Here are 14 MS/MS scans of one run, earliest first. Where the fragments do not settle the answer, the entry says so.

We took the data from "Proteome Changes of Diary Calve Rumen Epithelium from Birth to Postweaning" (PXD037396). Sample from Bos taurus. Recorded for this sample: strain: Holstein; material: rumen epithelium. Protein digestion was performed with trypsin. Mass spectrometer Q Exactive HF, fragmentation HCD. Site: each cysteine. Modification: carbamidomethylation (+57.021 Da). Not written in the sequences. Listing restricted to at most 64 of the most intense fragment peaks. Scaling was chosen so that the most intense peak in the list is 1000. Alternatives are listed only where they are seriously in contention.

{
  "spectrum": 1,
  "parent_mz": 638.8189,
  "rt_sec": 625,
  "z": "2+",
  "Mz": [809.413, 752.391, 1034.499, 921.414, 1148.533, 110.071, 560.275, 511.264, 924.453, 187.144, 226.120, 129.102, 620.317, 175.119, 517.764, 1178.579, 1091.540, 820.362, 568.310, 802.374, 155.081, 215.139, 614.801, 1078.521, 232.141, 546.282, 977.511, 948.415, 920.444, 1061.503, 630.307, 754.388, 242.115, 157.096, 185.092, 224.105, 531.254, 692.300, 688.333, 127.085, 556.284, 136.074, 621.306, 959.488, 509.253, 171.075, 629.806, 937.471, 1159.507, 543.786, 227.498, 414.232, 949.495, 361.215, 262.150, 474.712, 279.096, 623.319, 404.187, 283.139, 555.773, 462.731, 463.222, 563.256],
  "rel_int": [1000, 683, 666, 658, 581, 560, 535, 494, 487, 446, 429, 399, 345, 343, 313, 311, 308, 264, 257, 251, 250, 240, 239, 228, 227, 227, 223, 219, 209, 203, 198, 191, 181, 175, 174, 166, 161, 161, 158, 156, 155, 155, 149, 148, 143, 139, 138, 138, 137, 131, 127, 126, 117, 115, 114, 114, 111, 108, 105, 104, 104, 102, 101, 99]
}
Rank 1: KNLTQEEMQR (near certain, 99%)
Marked peaks: 175.12 [y1], 226.12 [b2-NH3], 563.26 [y4], 568.31 [b5-NH3], 629.81 [p-H2O²⁺], 630.31 [p-NH3²⁺], 692.30 [y5], 820.36 [y6], 921.41 [y7], 1034.50 [y8], 1148.53 [y9]
Probable second peptide in the scan: LRQEIYSSHNQPSSGGR, charge 3, m/z 639.32; its peaks: 232.14 [y2], 463.22 [y5], 560.28 [y6], 688.33 [y7], 802.37 [y8], 977.51 [b8]

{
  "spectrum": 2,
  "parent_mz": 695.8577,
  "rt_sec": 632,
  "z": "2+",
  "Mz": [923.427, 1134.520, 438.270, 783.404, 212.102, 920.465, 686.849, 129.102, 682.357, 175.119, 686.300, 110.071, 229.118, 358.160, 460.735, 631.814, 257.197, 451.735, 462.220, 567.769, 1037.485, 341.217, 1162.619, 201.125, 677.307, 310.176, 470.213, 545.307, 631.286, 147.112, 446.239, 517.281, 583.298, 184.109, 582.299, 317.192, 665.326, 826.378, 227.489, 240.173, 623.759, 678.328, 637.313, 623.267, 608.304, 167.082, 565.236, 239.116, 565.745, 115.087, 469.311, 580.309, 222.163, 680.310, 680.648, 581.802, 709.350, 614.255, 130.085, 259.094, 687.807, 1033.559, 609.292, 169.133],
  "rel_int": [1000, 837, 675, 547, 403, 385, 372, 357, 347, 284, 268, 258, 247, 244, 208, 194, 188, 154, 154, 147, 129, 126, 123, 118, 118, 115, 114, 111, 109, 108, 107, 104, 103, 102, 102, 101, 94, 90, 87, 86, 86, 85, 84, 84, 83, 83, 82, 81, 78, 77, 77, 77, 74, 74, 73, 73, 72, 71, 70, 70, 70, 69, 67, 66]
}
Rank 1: VEELHTHVEAAR (near certain, 99%)
Marked peaks: 110.07 [immonium H], 175.12 [y1], 201.13 [a2], 229.12 [b2], 317.19 [y3], 358.16 [b3], 446.24 [y4], 451.74 [y8-H2O²⁺], 460.74 [y8²⁺], 517.28 [y9²⁺], 545.31 [y5], 580.31 [a5], 581.80 [y10²⁺], 582.30 [y10²⁺ iso1], 608.30 [b5], 637.31 [y11-H2O²⁺], 665.33 [y6-NH3], 682.36 [y6], 686.85 [p-H2O²⁺], 709.35 [b6], 783.40 [y7], 920.47 [y8], 1033.56 [y9], 1162.62 [y10]

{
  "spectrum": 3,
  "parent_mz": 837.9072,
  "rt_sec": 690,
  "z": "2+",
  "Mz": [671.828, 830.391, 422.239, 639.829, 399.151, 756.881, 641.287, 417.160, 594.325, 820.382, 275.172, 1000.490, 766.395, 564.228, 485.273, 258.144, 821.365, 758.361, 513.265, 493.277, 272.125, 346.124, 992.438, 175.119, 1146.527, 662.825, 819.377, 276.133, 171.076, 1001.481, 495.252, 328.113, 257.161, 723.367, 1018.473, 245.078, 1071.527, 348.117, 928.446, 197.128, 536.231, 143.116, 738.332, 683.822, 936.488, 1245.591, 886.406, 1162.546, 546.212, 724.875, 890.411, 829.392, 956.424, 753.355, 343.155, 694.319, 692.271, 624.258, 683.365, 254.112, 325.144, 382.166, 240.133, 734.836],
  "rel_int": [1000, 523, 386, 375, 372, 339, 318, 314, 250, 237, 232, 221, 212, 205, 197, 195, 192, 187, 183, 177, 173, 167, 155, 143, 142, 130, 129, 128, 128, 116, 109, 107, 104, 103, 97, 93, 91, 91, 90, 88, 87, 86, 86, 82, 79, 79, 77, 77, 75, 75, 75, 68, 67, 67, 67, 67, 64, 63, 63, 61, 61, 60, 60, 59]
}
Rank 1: KTEAVQQACNQELR (very likely, 90%)
Marked peaks: 175.12 [y1], 694.32 [b12²⁺], 819.38 [y6], 829.39 [p-NH3²⁺], 890.41 [y7], 1018.47 [y8], 1146.53 [y9], 1245.59 [y10]

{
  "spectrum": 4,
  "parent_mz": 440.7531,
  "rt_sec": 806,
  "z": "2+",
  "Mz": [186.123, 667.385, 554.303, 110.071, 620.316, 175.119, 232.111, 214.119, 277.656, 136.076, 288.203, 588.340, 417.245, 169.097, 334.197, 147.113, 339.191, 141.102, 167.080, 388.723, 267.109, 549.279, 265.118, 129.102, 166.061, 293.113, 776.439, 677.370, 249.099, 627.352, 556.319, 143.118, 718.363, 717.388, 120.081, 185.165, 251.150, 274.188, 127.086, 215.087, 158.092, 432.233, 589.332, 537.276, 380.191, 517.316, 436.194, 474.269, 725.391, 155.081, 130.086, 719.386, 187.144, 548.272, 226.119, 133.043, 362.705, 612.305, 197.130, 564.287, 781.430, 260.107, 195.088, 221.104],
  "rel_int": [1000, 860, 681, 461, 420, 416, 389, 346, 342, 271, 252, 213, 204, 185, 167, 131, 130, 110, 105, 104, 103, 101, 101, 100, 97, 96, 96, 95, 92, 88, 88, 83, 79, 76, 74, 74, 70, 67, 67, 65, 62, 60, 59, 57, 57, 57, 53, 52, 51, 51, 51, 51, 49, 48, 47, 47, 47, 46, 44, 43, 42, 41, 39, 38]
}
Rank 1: NVIHELR (near certain, 99%)
Marked peaks: 110.07 [immonium H], 158.09 [y1-NH3], 175.12 [y1], 186.12 [a2], 214.12 [b2], 249.10 [HE-H2O internal], 251.15 [IH internal], 267.11 [HE internal], 277.66 [y4²⁺], 288.20 [y2], 334.20 [y5²⁺], 380.19 [IHE internal], 417.25 [y3], 537.28 [y4-NH3], 554.30 [y4], 667.39 [y5]

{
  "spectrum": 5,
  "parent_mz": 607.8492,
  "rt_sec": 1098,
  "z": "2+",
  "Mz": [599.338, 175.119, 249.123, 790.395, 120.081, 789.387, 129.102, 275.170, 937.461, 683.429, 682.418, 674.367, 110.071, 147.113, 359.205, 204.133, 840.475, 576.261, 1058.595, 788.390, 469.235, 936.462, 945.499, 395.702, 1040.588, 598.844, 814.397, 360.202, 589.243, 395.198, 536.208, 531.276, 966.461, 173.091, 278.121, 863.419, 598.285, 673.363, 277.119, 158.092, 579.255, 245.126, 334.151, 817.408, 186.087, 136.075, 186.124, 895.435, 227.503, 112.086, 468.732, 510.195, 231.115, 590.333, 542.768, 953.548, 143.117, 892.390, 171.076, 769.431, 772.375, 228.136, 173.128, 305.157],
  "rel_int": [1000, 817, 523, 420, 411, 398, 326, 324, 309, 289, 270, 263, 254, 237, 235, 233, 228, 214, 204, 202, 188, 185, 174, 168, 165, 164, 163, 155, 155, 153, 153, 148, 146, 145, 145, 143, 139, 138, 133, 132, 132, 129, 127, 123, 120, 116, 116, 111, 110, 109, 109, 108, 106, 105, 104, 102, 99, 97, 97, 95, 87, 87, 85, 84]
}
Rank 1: RIQSNLGALSR (near certain, 99%)
Marked peaks: 112.09 [immonium R-NH3], 158.09 [y1-NH3], 175.12 [y1], 245.13 [y2-NH3], 598.84 [p-H2O²⁺], 599.34 [b5], 769.43 [b7], 840.48 [b8], 945.50 [y9], 953.55 [b9], 1040.59 [b10], 1058.60 [y10]

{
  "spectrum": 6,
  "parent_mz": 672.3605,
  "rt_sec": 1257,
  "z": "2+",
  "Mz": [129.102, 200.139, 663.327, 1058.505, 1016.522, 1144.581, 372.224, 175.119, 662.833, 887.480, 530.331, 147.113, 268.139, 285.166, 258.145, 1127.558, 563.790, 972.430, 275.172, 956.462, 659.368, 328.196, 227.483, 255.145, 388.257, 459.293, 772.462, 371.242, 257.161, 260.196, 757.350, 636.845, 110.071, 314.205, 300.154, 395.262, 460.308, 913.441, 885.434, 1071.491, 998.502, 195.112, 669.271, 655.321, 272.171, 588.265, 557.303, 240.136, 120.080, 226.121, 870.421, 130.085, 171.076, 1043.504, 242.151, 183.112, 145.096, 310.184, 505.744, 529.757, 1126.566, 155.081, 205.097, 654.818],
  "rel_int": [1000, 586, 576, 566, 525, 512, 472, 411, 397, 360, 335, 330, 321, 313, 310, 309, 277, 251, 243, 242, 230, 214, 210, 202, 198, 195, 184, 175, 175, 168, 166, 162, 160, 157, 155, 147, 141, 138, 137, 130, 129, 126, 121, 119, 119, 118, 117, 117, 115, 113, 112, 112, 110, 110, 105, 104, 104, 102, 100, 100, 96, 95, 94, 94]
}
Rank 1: AKQEDLEAALQK (near certain, 99%)
Marked peaks: 129.10 [y1-H2O], 130.09 [y1-NH3], 147.11 [y1], 183.11 [b2-NH3], 200.14 [b2], 242.15 [LQ internal], 257.16 [y2-H2O], 258.15 [y2-NH3], 275.17 [y2], 310.18 [b3-H2O], 328.20 [b3], 388.26 [y3], 459.29 [y4], 530.33 [y5], 563.79 [y10-H2O²⁺], 636.85 [y11²⁺], 659.37 [y6], 772.46 [y7], 885.43 [b8], 887.48 [y8], 956.46 [b9], 998.50 [y9-H2O], 1016.52 [y9], 1126.57 [y10-H2O], 1127.56 [y10-NH3], 1144.58 [y10]

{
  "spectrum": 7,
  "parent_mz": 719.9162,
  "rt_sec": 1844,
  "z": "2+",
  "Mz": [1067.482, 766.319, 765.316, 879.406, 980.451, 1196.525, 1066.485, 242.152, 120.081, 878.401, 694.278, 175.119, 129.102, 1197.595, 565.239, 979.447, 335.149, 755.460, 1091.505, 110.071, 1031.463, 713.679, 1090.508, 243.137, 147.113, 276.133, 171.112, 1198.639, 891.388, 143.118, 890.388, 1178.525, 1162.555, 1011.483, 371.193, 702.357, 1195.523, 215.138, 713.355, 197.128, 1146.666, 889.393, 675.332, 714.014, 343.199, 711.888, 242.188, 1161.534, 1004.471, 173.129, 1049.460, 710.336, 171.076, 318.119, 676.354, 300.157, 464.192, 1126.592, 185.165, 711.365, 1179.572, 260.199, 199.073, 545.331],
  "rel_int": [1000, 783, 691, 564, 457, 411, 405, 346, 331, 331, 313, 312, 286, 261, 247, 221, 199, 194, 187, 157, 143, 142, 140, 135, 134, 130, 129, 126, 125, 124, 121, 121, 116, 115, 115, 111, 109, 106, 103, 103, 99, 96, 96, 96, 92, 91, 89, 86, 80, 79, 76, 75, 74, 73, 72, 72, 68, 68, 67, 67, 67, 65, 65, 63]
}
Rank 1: LKAENQPIGDILK (likely, 80%) / something else (long shot, 20%)
Marked peaks: 129.10 [y1-H2O], 147.11 [y1], 242.19 [b2], 260.20 [y2], 545.33 [y5], 755.46 [y7], 1126.59 [y10]
Probable second peptide in the scan: AGLESTLAETECR, charge 2, m/z 718.84; its peaks: 175.12 [y1], 242.15 [b3], 335.15 [y2], 371.19 [b4], 464.19 [y3], 565.24 [y4], 694.28 [y5], 765.32 [y6], 878.40 [y7], 979.45 [y8], 1066.49 [y9], 1195.52 [y10]

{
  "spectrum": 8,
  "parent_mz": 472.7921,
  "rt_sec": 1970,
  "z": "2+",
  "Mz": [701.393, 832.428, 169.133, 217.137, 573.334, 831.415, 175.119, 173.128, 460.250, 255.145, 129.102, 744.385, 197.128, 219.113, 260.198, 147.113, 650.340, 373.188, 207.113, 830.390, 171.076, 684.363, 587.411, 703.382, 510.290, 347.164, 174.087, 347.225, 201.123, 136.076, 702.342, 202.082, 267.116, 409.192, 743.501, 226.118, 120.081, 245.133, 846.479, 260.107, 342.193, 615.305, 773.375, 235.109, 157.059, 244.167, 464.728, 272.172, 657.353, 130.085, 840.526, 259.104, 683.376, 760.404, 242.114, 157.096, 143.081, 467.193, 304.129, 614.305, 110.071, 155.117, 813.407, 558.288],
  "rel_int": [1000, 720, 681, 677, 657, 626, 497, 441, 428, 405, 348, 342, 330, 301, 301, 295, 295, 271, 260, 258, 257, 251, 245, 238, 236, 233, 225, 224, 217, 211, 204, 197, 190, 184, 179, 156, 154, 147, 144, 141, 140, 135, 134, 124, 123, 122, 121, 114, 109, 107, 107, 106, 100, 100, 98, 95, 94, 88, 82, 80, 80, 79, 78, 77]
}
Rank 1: NSGVITILK (very likely, 90%)
Marked peaks: 129.10 [y1-H2O], 130.09 [y1-NH3], 147.11 [y1], 174.09 [a2], 202.08 [b2], 259.10 [b3], 260.20 [y2], 587.41 [y5], 743.50 [y7]

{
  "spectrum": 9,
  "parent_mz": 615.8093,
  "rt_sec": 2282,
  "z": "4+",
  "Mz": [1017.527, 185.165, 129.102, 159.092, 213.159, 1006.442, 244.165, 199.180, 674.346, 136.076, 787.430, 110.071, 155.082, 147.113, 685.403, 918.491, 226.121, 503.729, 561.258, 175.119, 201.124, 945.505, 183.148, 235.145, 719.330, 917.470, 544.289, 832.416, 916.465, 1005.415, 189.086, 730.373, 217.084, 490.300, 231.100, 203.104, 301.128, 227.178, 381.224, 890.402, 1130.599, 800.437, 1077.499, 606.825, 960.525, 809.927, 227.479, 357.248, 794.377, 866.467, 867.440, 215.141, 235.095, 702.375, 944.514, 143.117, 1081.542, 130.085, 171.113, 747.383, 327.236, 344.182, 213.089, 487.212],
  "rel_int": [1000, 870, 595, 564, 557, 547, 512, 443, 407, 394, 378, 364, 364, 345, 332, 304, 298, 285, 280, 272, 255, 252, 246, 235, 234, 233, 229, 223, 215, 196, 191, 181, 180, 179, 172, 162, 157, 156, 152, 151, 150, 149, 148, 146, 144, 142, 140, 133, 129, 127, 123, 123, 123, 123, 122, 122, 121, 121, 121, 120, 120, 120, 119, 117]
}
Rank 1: KVVYPDKPQLGMVDCWYHPK (near certain, 99%)
Marked peaks: 110.07 [immonium H], 129.10 [y1-H2O], 130.09 [y1-NH3], 136.08 [immonium Y], 147.11 [y1], 159.09 [immonium W], 244.17 [y2], 327.24 [b3], 381.22 [y3], 487.21 [WYH internal], 490.30 [b4], 544.29 [y4], 702.38 [b6], 730.37 [y5], 890.40 [y6], 1005.42 [y7]

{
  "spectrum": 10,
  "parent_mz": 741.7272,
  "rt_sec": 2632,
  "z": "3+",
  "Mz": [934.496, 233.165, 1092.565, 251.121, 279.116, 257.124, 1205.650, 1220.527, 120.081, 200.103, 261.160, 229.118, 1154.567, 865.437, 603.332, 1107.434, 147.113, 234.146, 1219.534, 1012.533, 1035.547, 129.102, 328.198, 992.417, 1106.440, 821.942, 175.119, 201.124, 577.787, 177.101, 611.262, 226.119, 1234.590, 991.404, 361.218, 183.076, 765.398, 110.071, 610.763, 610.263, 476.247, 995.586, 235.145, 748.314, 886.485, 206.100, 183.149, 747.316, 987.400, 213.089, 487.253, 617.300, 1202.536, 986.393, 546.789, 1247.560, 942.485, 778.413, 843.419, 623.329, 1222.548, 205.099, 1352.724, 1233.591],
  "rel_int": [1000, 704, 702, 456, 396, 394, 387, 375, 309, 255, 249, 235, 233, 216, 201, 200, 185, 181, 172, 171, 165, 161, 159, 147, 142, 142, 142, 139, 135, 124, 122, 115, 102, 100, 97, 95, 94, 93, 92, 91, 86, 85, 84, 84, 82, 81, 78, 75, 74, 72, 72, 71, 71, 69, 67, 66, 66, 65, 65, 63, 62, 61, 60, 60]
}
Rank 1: AQGVPQIAVLVTDRPSDDSVR (very likely, 90%)
Marked peaks: 175.12 [y1], 183.08 [b2-NH3], 200.10 [b2], 257.12 [b3], 361.22 [y3], 476.25 [y4], 765.40 [y14²⁺], 821.94 [y15²⁺], 934.50 [y17²⁺], 1012.53 [y19²⁺]

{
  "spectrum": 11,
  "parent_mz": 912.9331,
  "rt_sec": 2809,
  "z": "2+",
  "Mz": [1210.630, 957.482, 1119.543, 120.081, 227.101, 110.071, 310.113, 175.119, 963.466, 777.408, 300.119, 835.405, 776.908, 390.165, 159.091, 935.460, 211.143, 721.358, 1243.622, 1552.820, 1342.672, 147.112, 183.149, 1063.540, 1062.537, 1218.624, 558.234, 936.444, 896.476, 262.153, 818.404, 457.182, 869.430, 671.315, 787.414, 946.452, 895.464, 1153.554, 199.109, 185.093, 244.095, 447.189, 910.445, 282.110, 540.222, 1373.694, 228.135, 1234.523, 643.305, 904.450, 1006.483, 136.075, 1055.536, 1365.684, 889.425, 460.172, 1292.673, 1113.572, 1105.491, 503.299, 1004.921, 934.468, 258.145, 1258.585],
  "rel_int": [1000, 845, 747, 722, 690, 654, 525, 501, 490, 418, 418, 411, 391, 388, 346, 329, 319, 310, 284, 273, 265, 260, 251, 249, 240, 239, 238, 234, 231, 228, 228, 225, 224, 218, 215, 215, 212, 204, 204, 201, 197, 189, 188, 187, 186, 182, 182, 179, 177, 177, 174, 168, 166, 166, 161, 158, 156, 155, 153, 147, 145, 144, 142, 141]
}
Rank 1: DGHFTLFAPTNEAFEK at M+1 (very likely, 90%)
Marked peaks: 110.07 [immonium H], 120.08 [immonium F], 147.11 [y1], 258.15 [y2-H2O], 310.11 [b3], 457.18 [b4], 540.22 [b5-H2O], 558.23 [b5], 671.32 [b6], 889.43 [b8], 935.46 [y8], 1006.48 [y9], 1153.55 [y10]
Probable second peptide in the scan: GGYHYYHNLETQEGGWDEPSDFVQNSMQLSR, charge 4, m/z 911.89; its peaks: 175.12 [y1], 262.15 [y2], 835.41 [y7], 963.47 [y8], 1062.54 [y9], 1105.49 [b9], 1234.52 [b10]

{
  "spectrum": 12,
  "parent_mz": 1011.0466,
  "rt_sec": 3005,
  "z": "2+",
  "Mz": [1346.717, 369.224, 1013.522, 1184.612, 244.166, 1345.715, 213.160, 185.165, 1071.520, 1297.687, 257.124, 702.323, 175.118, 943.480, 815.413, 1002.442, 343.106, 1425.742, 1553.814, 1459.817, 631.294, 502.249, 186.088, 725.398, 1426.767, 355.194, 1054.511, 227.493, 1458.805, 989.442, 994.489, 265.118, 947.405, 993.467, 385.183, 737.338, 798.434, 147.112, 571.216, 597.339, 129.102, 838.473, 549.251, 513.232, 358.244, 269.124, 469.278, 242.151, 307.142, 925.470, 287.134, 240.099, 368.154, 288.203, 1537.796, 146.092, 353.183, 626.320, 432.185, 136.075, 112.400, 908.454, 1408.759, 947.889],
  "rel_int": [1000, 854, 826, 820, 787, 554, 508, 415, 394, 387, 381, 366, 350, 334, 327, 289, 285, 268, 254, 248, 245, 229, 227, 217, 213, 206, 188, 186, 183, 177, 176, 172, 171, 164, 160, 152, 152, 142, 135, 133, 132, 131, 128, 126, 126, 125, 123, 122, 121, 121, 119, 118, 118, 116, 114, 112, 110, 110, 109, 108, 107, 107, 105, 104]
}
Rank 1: GQTYILPIQVNPVNDPPR (very likely, 90%)
Marked peaks: 136.08 [immonium Y], 175.12 [y1], 186.09 [b2], 269.12 [b3-H2O], 287.13 [b3], 369.22 [y3], 432.19 [b4-H2O], 908.45 [y8], 1345.72 [y12], 1458.81 [y13], 1459.82 [y13 iso1]

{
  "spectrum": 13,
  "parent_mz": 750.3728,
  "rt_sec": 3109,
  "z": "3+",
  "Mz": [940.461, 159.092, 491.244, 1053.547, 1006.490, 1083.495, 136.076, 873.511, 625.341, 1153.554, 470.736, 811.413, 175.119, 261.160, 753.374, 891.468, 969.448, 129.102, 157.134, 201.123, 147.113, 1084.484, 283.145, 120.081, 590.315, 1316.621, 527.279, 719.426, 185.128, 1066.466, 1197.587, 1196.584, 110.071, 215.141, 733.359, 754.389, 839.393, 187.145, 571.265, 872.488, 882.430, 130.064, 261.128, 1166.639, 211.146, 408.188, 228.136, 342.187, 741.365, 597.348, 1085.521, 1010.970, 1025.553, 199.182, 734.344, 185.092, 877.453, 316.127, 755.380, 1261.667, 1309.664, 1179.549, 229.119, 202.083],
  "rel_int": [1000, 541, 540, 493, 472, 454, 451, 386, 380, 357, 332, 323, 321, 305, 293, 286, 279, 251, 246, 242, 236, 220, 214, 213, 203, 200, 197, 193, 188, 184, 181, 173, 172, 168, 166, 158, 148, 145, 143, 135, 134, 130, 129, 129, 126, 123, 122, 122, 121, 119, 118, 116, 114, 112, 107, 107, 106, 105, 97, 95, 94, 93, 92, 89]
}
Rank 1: GQRPSVWELLNSEYVTENK (near certain, 99%)
Marked peaks: 129.10 [y1-H2O], 136.08 [immonium Y], 147.11 [y1], 159.09 [immonium W], 185.09 [PS internal], 201.12 [VT internal], 202.08 [NS internal], 228.14 [LN internal], 261.16 [y2], 316.13 [WE internal], 342.19 [b3], 470.74 [b8²⁺], 491.24 [y4], 527.28 [b9²⁺], 590.32 [y5], 597.35 [a6], 625.34 [b6], 753.37 [y6], 811.41 [b7], 882.43 [y7], 940.46 [b8], 969.45 [y8], 1025.55 [a9], 1053.55 [b9], 1066.47 [y9-NH3], 1083.50 [y9], 1166.64 [b10], 1179.55 [y10-NH3], 1196.58 [y10], 1197.59 [y10 iso1], 1309.66 [y11]

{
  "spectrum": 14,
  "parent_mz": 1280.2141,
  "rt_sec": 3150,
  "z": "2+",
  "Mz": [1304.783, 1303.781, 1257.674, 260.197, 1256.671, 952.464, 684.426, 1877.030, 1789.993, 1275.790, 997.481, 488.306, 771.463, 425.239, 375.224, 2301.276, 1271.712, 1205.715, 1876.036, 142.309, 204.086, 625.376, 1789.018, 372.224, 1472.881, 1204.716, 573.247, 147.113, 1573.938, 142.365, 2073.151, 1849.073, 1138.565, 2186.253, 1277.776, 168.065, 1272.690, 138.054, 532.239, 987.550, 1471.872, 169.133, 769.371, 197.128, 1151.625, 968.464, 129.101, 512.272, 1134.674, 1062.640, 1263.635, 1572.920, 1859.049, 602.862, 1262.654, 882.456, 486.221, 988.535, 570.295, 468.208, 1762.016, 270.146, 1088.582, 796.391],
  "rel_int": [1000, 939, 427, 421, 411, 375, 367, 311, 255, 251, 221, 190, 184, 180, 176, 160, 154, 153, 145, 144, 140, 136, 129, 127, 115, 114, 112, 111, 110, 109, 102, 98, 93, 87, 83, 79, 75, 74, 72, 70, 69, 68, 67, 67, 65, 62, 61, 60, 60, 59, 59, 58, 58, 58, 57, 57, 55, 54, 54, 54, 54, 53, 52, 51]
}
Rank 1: GVAGALRPLVQAAVPATSESPVLDLK (very likely, 90%)
Marked peaks: 129.10 [a2], 147.11 [y1], 169.13 [VP-CO internal], 197.13 [VP internal], 260.20 [y2], 270.15 [PAT internal], 375.22 [y3], 425.24 [PVLD internal], 486.22 [PATSE internal], 488.31 [y4], 573.25 [PATSES internal], 602.86 [b13²⁺], 625.38 [b7], 684.43 [y6], 771.46 [y7], 1062.64 [b11], 1088.58 [y10], 1204.72 [b13], 1205.72 [b13 iso1], 1256.67 [y12], 1257.67 [y12 iso1], 1271.71 [p-NH3²⁺], 1275.79 [a14], 1303.78 [b14], 1304.78 [b14 iso1], 1471.87 [b16], 1472.88 [b16 iso1], 1572.92 [b17], 1876.04 [b20], 1877.03 [b20 iso1], 2073.15 [y20-H2O], 2186.25 [y21-H2O]